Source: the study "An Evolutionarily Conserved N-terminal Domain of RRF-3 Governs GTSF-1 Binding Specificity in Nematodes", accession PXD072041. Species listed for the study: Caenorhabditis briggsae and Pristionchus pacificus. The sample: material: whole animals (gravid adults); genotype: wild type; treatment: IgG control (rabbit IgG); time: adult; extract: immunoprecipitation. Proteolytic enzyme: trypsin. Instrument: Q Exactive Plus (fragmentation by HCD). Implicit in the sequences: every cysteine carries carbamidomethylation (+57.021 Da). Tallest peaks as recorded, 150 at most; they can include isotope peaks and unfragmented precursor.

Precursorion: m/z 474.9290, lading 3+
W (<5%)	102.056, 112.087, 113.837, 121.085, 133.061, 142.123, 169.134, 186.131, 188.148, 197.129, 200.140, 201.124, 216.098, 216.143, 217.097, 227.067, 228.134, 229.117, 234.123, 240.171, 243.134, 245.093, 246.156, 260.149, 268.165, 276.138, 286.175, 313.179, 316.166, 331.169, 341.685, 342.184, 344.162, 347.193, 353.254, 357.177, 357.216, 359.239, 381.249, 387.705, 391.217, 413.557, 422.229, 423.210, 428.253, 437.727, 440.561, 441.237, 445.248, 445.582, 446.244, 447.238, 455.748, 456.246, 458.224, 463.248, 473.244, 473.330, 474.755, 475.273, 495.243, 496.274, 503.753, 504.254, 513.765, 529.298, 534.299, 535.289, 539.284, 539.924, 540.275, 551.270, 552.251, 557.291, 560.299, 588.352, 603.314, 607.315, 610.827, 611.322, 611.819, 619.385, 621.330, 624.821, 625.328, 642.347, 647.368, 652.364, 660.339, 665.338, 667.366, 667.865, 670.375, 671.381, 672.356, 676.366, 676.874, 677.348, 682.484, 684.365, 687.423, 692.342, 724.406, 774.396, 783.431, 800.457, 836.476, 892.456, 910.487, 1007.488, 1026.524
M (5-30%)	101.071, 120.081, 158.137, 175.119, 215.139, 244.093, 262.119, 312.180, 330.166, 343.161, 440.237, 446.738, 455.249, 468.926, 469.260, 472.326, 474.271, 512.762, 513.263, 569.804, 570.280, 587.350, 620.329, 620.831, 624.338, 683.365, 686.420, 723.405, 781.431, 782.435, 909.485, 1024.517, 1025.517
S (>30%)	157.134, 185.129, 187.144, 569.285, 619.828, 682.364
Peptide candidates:
* ALTLDQVLEQHR (0.99)
PTMs: none
Formula: C61H103N19O20
Monoisotopic mass: 1421.7627 Da
Mass error: +1.8 ppm
Intensity explained: 78%
Cleavages seen: 11 of 11
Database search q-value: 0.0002
Taxon: Pristionchus pacificus
Residues whose order the peaks leave open: none
Fragment ions: 101.071 (Imm-Q), 102.056 (Imm-E), 112.087 (Imm-R-NH3), 157.134 (a2), 158.137 (a2 13C), 175.119 (y1), 185.129 (b2), 186.131 (b2 13C), 187.144 (internal-LT-CO), 188.148 (internal-LT-CO 13C), 197.129 (internal-LT-H2O), 200.140 (internal-QV-CO), 201.124 (internal-LD-CO), 215.139 (internal-LT), 216.098 (internal-DQ-CO), 216.143 (internal-LT 13C), 228.134 (internal-QV), 229.117 (internal-LD), 243.134 (internal-LE), 244.093 (internal-DQ), 268.165 (b3-H2O), 276.138 (y4-H2O++), 286.175 (b3), 312.180 (y2), 330.166 (internal-TLD), 331.169 (internal-TLD 13C), 341.685 (y5++), 342.184 (y5++ 13C), 343.161 (internal-DQV), 344.162 (internal-DQV 13C), 357.177 (internal-LDQ), 381.249 (b4-H2O), 391.217 (y6++), 413.557 (y10+++), 422.229 (y3-H2O), 423.210 (y3-NH3), 440.237 (y3), 441.237 (y3 13C), 446.244 (y7-H2O++), 446.738 (y7-NH3++), 447.238 (y7-NH3++ 13C), 455.249 (y7++), 455.748 (y7++ 13C), 456.246 (internal-LDQV), 458.224 (internal-TLDQ), 468.926 (prec-H2O+++), 469.260 (prec-H2O+++ 13C), 496.274 (b5-H2O), 503.753 (y8-H2O++), 504.254 (y8-NH3++), 512.762 (y8++), 513.263 (y8++ 13C), 513.765 (y8++ 13C2), 551.270 (y4-H2O), 552.251 (y4-NH3), 560.299 (y9-H2O++), 569.285 (y4), 610.827 (y10-H2O++), 619.828 (y10++), 620.329 (y10++ 13C), 620.831 (y10++ 13C2), 621.330 (y10++ 13C3), 624.338 (b6-H2O), 642.347 (b6), 665.338 (y5-NH3), 667.366 (y11-H2O++), 667.865 (y11-H2O++ 13C), 676.366 (y11++), 682.364 (y5), 683.365 (y5 13C), 684.365 (y5 13C2), 723.405 (b7-H2O), 724.406 (b7-H2O 13C), 781.431 (y6), 782.435 (y6 13C), 892.456 (y7-NH3), 909.485 (y7), 910.487 (y7 13C), 1007.488 (y8-NH3), 1024.517 (y8), 1025.517 (y8 13C), 1026.524 (y8 13C2)